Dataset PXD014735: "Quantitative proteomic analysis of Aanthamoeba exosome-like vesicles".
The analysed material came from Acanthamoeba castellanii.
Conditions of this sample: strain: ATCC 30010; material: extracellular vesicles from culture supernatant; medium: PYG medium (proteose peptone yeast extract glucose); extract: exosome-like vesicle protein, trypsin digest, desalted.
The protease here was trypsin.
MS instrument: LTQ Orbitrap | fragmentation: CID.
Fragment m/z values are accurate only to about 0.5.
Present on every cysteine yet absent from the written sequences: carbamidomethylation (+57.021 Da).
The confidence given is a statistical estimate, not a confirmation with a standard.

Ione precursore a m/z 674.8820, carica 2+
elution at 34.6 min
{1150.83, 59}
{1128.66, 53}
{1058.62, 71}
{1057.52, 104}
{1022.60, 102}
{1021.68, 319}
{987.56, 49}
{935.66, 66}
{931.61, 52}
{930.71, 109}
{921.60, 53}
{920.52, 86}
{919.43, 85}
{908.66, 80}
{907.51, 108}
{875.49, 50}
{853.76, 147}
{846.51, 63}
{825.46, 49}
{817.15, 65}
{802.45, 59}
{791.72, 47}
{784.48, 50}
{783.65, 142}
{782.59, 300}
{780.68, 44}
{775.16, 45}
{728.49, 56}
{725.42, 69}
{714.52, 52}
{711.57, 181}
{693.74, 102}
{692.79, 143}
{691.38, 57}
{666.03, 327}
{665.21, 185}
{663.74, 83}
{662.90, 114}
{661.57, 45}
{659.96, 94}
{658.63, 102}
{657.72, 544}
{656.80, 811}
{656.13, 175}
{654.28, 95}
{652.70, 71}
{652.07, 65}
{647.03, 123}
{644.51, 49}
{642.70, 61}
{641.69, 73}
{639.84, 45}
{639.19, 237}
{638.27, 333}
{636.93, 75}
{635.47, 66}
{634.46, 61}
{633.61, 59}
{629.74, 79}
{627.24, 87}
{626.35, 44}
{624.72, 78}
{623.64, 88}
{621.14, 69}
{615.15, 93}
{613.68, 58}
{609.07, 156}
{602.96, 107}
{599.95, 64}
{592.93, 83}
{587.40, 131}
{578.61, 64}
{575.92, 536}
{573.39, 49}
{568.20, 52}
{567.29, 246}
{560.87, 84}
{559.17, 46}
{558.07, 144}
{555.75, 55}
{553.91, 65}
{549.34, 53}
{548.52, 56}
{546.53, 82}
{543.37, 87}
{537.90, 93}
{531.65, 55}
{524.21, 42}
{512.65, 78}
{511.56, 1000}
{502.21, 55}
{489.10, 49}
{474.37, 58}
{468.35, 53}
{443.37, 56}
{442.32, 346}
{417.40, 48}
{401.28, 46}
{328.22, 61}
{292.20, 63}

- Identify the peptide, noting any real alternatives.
  VVEPAAGSPVPLGR 0.98

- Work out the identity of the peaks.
  511.56 y11²⁺
575.92 y12²⁺
442.32 y4
638.27 y6
666.03 p-H2O²⁺
1021.68 y11
782.59 y8
567.29 b6
711.57 b8
853.76 y9
783.65 y8 iso1
907.51 b10
1022.60 y11 iso1
908.66 b10 iso1
725.42 y7
1150.83 y12
443.37 y4 iso1
468.35 a5
568.20 b6 iso1

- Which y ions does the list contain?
  y4, y6, y7, y8, y9, y11 and y12.

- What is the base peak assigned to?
  Assignment for m/z 511.56: y11²⁺, i.e. the last 11 residues (PAAGSPVPLGR), charge 2+.

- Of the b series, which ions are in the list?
  b6, b8 and b10.

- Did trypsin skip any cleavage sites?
  No site was missed.